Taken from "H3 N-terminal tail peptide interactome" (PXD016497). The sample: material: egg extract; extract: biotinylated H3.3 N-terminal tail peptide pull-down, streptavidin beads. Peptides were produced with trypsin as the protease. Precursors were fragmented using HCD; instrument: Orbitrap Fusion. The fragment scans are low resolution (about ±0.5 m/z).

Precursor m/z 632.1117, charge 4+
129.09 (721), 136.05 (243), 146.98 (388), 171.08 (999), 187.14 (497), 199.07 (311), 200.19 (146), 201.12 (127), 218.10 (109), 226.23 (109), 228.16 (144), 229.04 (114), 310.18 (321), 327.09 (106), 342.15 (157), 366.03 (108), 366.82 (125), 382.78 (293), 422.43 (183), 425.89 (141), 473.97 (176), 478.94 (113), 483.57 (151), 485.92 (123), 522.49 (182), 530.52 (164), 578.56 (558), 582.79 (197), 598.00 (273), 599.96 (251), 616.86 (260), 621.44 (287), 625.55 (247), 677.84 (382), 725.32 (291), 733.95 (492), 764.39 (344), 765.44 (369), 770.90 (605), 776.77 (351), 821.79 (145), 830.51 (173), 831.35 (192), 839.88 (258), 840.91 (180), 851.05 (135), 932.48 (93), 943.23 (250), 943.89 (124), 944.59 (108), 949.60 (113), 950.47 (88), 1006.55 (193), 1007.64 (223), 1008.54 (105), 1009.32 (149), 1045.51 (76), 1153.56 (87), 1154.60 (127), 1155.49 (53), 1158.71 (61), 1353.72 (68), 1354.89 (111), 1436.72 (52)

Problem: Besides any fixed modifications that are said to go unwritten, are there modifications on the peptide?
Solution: Nope.

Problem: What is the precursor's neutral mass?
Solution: 2524.418 Da = 4 × (m/z − 1.00728).

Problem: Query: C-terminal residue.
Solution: K, lysine.

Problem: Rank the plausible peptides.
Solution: VVQGKEPAHLISLFGGKPMIIYK, near certain

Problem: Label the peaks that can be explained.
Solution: y1-18 at 129.09; imm Y at 136.05; y1 at 146.98; a2 at 171.08; b2 at 199.07; y2 at 310.18; b3 at 327.09; b4-18 at 366.03; y6(2+) at 382.78; b9(2+) at 473.97; b10(2+) at 530.52; b12-18(2+) at 621.44; y12(2+) or b13-18(2+) at 677.84; y13(2+) or y20(3+) at 733.95; y6 at 764.39; y21(3+) at 776.77; y8-17 at 932.48; y17(2+) at 943.23; y8 at 949.60; y8 iso1 at 950.47; y9 at 1006.55; y18(2+) at 1007.64; y10 at 1153.56; b11-18 at 1154.60; b11-18 iso1 at 1155.49; y12 at 1353.72

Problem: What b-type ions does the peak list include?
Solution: b2, b3, b9 and b10.

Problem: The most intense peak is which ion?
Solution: The ion a2 gives the peak at m/z 171.08; it corresponds to the first 2 residues (VV), charge 1+, minus CO.

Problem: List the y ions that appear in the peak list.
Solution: y1, y2, y6, y8, y9, y10, y12, y17, y18 and y21.

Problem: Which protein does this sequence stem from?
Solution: Gelsolin (gsn, P14885), residues 162 to 184; the same sequence is also encoded elsewhere (other genes: 3).